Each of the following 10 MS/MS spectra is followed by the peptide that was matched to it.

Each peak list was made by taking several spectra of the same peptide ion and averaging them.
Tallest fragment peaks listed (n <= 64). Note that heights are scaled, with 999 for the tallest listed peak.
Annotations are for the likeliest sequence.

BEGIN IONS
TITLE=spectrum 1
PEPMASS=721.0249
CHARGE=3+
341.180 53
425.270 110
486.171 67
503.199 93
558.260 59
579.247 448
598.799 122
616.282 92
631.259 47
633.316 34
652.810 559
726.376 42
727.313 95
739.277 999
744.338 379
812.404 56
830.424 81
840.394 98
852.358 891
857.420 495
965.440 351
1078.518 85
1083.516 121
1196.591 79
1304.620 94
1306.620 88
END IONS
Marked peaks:
579.247 y5
739.277 y6
852.358 y7
965.440 y8
1078.518 y9
1304.620 y11
652.810 y11(2+)
558.260 b5
744.338 b6
857.420 b7
1083.516 b9
1196.591 b10
727.313 b6-NH3
840.394 b7-NH3
503.199 internal QMGW
726.376 internal PELILC(cam)
Best hit: LQQMGWIPELILC(cam)SDAMR
Match confidence: high, 90%
Theoretical neutral mass: 2160.0530 Da

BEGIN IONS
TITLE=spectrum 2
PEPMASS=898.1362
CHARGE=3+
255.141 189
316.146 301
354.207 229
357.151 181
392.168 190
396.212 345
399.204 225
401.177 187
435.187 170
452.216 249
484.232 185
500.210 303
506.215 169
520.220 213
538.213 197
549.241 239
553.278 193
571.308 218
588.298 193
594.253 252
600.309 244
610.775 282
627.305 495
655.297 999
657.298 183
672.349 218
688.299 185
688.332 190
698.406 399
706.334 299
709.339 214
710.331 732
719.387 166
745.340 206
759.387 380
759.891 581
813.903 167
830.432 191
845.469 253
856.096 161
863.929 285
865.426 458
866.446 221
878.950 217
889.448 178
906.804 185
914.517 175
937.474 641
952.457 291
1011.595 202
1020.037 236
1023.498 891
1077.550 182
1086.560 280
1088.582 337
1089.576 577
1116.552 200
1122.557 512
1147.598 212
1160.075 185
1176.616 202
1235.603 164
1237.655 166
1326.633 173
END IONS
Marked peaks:
710.331 y6
952.457 y8
1023.498 y9
1122.557 y10
759.387 y15(2+)
830.432 y17(2+)
878.950 y18(2+)
655.297 b8
865.426 b10
553.278 y10-NH3(2+)
1088.582 y23-H2O(2+)
538.213 b7-H2O
1086.560 b13-H2O
627.305 a8
396.212 internal PGGAL
759.891 y15(2+) iso1
Best hit: PAGSGEGVPLAPAAPGGALVAELSYDVAR
Match confidence: high, 90%
Theoretical neutral mass: 2691.3868 Da

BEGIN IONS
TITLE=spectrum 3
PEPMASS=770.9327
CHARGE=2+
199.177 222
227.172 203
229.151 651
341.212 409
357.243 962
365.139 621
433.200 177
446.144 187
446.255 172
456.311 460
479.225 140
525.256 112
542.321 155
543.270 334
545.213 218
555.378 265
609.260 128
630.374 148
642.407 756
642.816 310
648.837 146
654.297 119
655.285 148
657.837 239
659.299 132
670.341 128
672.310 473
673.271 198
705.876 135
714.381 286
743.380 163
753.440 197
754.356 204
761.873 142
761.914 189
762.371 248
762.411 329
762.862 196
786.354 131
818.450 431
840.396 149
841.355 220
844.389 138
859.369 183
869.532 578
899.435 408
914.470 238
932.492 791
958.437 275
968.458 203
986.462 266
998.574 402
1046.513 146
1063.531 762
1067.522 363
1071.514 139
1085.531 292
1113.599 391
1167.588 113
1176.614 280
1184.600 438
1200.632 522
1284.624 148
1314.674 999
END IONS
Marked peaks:
229.151 y2
357.243 y3
456.311 y4
555.378 y5
642.407 y6
869.532 y8
998.574 y9
1113.599 y10
1200.632 y11
1314.674 y12
657.837 y12(2+)
714.381 y13(2+)
227.172 b2
341.212 b3
543.270 b5
672.310 b6
899.435 b8
986.462 b9
1085.531 b10
1184.600 b11
753.440 y7-NH3
648.837 y12-H2O(2+)
525.256 b5-H2O
654.297 b6-H2O
655.285 b6-NH3
754.356 b7-NH3
968.458 b9-H2O
1067.522 b10-H2O
199.177 a2
761.914 p-H2O(2+)
762.411 p-NH3(2+)
446.144 internal NSDE
Best hit: LINSDEVQSVVKPI
Match confidence: very high, 99%
Theoretical neutral mass: 1539.8508 Da

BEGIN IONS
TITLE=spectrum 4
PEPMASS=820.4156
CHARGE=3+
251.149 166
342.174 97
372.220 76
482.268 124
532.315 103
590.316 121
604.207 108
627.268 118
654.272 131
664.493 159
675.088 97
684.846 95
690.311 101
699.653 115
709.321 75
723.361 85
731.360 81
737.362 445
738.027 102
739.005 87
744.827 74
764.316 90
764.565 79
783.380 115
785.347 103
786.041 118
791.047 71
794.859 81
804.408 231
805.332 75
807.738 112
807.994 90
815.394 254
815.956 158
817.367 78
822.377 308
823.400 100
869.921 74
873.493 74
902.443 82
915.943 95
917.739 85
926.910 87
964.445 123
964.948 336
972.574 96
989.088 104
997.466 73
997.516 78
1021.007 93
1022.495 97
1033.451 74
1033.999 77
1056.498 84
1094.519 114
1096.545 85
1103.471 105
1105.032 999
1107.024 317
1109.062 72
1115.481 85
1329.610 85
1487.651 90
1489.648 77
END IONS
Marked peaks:
723.361 y7
627.268 y12(2+)
1487.651 y14
915.943 y17(2+)
964.445 y18(2+)
1021.007 y19(2+)
1056.498 y20(2+)
1105.032 y21(2+)
251.149 b2
532.315 b5
873.493 b8
972.574 b9
785.347 y15-NH3(2+)
1096.545 y21-NH3(2+)
342.174 internal PLM
Best hit: LHPALPLMVPHC(cam)PSADATVGGYR
Match confidence: high, 90%
Theoretical neutral mass: 2458.2250 Da

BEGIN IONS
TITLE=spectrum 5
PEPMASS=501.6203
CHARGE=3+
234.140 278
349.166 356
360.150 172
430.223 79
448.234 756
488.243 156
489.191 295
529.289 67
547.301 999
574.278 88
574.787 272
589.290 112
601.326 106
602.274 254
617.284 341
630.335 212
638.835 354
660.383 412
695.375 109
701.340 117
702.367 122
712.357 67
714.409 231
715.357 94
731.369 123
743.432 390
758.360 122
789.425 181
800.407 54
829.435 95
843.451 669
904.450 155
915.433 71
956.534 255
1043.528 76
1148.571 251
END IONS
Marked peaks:
234.140 y2
349.166 y3
448.234 y4
547.301 y5
660.383 y6
789.425 y7
904.450 y8
1148.571 y10
574.787 y10(2+)
638.835 y11(2+)
695.375 y12(2+)
714.409 b6
843.451 b7
956.534 b8
430.223 y4-H2O
529.289 y5-H2O
360.150 internal PFD
488.243 internal KPFD
489.191 internal PFDE
602.274 internal PFDEL
701.340 internal PFDELV
Best hit: LLKPFDELVVDSK
Match confidence: very high, 99%
Theoretical neutral mass: 1501.8392 Da | From protein: Protein disulfide-isomerase (PDI, P52588)

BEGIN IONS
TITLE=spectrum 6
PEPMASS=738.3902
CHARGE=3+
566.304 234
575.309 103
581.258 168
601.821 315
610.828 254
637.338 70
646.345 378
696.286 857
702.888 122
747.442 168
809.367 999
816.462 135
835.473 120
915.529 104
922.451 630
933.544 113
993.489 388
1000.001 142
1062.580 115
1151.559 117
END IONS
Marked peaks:
581.258 y4
696.286 y5
809.367 y6
922.451 y7
993.489 y8
1151.559 y10
747.442 b7
933.544 b9
1062.580 b10
575.309 b11(2+)
610.828 b12(2+)
646.345 b13(2+)
702.888 b14(2+)
816.462 b8-H2O
915.529 b9-H2O
566.304 b11-H2O(2+)
601.821 b12-H2O(2+)
637.338 b13-H2O(2+)
Best hit: LNLHGLVSVESAALIDDYQR
Match confidence: high, 90%
Theoretical neutral mass: 2212.1488 Da

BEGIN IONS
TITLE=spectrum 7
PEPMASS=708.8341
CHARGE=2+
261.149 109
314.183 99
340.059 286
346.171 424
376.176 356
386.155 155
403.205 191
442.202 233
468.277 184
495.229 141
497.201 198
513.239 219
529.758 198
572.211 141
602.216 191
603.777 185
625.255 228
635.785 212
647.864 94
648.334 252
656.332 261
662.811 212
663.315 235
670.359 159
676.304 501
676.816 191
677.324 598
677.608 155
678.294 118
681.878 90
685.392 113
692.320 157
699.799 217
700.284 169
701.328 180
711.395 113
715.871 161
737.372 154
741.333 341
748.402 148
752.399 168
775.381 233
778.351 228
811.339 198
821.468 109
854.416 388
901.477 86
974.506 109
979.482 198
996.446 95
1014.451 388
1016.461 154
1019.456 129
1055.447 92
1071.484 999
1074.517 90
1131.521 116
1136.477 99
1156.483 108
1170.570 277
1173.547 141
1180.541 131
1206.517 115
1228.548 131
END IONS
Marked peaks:
261.149 y2
376.176 y3
513.239 y4
741.333 y6
854.416 y7
1014.451 y8
1071.484 y9
1170.570 y10
346.171 b3
403.205 b4
676.304 b6
775.381 b7
1156.483 b10
635.785 b11(2+)
495.229 y4-H2O
625.255 y5-NH3
996.446 y8-H2O
676.816 p-CH4SO(2+)
699.799 p-H2O(2+)
700.284 p-NH3(2+)
Best hit: M(ox)VVGC(cam)LVEHDNK
Match confidence: very high, 99%
Theoretical neutral mass: 1415.6537 Da

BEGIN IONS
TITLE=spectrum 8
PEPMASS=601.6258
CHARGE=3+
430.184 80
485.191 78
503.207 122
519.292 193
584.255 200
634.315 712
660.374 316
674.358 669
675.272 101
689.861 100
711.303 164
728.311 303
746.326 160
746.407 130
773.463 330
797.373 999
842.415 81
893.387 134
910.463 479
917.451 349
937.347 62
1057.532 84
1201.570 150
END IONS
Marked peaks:
519.292 y4
634.315 y5
797.373 y6
910.463 y7
1057.532 y8
1201.570 y10
503.207 b5
746.326 b8
893.387 b9
485.191 b5-H2O
584.255 b6-H2O
728.311 b8-H2O
Best hit: NSAETVSGFLYDMLQK
Match confidence: high, 90%
Theoretical neutral mass: 1801.8557 Da

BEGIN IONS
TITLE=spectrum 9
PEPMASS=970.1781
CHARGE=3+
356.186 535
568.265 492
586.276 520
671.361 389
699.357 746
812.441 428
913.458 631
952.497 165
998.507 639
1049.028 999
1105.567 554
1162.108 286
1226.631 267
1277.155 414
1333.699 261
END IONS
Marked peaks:
913.458 y18(2+)
998.507 y20(2+)
1049.028 y21(2+)
1105.567 y22(2+)
1162.108 y23(2+)
1226.631 y24(2+)
1277.155 y25(2+)
1333.699 y26(2+)
356.186 b3
586.276 b5
699.357 b6
812.441 b7
568.265 b5-H2O
952.497 b9-H2O
671.361 a6
Best hit: NQLTELITGLGAQDLGPMSLGLSHSLSR
Match confidence: high, 90%
Theoretical neutral mass: 2907.5124 Da

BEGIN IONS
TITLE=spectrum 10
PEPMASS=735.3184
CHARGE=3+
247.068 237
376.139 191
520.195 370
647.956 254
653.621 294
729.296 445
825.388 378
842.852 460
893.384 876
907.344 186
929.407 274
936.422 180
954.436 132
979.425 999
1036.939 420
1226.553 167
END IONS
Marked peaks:
825.388 y7
954.436 y8
1226.553 y11
842.852 y16(2+)
893.384 y17(2+)
979.425 y19(2+)
1036.939 y20(2+)
247.068 b2
520.195 b5
907.344 b9
936.422 y8-H2O
729.296 p-H2O(3+)
Best hit: MDTATGSNEAASNEPIHDDTK
Match confidence: high, 90%
Theoretical neutral mass: 2202.9335 Da

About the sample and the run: This one is from Zea mays. MS2 fragmentation method: CID.